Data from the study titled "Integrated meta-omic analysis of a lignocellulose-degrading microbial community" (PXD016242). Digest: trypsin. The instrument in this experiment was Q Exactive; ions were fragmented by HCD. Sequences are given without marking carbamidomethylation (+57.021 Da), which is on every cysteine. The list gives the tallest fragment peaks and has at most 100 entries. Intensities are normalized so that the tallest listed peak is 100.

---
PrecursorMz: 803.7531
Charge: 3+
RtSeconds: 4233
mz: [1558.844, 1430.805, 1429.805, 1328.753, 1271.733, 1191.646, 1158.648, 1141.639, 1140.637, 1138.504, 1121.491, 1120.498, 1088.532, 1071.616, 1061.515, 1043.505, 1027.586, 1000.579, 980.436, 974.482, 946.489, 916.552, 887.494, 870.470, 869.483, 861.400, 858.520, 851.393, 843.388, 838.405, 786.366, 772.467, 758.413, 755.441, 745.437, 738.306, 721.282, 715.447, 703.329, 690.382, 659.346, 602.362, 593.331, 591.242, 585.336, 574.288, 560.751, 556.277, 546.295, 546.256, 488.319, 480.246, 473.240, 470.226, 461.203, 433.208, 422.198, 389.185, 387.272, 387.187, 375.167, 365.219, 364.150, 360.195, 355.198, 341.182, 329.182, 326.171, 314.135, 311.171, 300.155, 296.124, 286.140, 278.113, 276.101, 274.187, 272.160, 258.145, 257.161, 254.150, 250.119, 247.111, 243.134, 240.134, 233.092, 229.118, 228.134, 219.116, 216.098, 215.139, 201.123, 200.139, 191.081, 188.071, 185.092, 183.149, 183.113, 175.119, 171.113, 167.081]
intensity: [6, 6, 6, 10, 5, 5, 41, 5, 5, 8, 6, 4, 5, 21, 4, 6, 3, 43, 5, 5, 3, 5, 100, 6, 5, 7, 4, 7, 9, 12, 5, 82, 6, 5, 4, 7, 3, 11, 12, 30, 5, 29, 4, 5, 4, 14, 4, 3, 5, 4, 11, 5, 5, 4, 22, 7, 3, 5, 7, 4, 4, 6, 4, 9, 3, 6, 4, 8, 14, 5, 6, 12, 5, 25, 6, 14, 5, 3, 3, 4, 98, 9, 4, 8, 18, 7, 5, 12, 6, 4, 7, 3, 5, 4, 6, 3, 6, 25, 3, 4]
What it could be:
1) NYPSEFIQTGISAIDGLNTLVR as its M+1 isotope 0.90
Modified residues: none
Matched intensity: 72%
Order not fixed by the main ion series: N1-Y2, S4-E5
Assignments:
ion	m/z
int(PS-H2O)	167.081
int(GI)	171.113
y1	175.119
int(IS-H2O)	183.113
int(PS)	185.092
int(LN-CO)	200.139
int(IS)	201.123
int(TL)	215.139
int(NT)	216.098
int(LN)	228.134
int(ID)	229.118
int(GIS-H2O)	240.134
a2	250.119
int(TGI-H2O)	254.150
y2-NH3	257.161
int(GIS)	258.145
int(TGI)	272.160
y2	274.187
b2	278.113
int(IDG)	286.140
int(PSE-H2O)	296.124
int(AID)	300.155
int(LNT-H2O)	311.171
int(PSE)	314.135
int(LNT)	329.182
int(SEF)	364.150
b3	375.167
int(SAID)	387.187
y3	387.272
int(PSEF)	461.203
y4	488.319
int(PSEFI)	574.288
y5-NH3	585.336
b5	591.242
y5	602.362
y6	715.447
b6-NH3	721.282
b6	738.306
y7-NH3	755.441
y7	772.467
b7	851.393
y8-H2O	869.483
y8-NH3	870.470
y8	887.494
y9	1000.579
y10	1071.616
b10-NH3	1120.498
b10-NH3 iso1	1121.491
y11-H2O	1140.637
y11-H2O iso1	1141.639
y11	1158.648
y12	1271.733
y13	1328.753
y14	1429.805
y14 iso1	1430.805